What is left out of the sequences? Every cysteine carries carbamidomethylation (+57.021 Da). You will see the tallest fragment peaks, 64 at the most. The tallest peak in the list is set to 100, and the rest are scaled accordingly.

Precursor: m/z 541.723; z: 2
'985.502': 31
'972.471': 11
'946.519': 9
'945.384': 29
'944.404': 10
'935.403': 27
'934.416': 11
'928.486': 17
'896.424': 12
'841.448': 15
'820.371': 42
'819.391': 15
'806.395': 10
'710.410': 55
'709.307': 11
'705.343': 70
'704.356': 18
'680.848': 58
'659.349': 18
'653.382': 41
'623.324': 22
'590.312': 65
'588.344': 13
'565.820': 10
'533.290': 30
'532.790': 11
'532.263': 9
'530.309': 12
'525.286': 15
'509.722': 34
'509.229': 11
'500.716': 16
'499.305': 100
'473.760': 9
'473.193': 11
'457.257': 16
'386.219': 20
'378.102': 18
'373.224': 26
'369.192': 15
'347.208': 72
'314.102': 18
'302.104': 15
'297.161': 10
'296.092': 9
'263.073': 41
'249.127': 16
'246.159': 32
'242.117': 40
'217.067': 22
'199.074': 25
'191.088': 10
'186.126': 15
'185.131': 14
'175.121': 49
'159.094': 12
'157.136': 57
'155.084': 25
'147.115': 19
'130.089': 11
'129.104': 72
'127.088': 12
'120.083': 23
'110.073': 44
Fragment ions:
175.121,y1
246.159,y2
347.208,y3
533.290,y4
590.312,y5
705.343,y6
820.371,y7
935.403,y8
263.073,b2
378.102,b3
199.074,b2-CH4SO
314.102,b3-CH4SO
509.722,precursor-CH4SO++
159.094,imm. W
Proposed peptide: M(+15.99)DDN(+0.98)GWTAR (0.99)
Modifications: oxidation on M1 and deamidation on N4
Monoisotopic mass: 1081.4135 Da
Backbone bonds with an ion: 8 of 8
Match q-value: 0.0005
Neutral mass: 1081.431 Da
Order not fixed by the main ion series: none

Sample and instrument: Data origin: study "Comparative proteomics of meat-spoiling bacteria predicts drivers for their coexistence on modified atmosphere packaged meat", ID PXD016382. Experimental condition: material: bacterial cells; medium: meat simulation medium; time: exponential growth phase. Digestion protease: trypsin. The mass spectrometer used was Q Exactive HF-X, with HCD as the fragmentation method.